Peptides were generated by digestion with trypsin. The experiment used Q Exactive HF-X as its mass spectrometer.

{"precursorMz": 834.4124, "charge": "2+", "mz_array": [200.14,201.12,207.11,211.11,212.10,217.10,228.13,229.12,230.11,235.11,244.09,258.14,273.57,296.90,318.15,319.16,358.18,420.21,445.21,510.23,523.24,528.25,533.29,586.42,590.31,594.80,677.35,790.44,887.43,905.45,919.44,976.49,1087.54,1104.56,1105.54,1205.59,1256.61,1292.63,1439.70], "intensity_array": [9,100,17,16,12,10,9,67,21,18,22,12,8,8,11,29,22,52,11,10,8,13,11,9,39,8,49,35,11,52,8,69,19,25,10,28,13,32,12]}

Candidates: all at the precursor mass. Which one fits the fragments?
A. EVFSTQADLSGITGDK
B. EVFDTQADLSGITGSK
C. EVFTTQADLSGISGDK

EVFSTQADLSGITGDK, labeled A.

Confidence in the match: almost certain, 99%
Fragment annotation: a2 = 201.12 | b2-H2O = 211.11 | b2 = 229.12 | y3 = 319.16 | b3-H2O = 358.18 | y4 = 420.21 | b4-H2O = 445.21 | y5 = 533.29 | y6 = 590.31 | y12-NH3(2+) = 594.80 | y7 = 677.35 | y8 = 790.44 | y9-H2O = 887.43 | y9 = 905.45 | y10 = 976.49 | y11-NH3 = 1087.54 | y11 = 1104.56 | y12 = 1205.59 | y13 = 1292.63 | y14 = 1439.70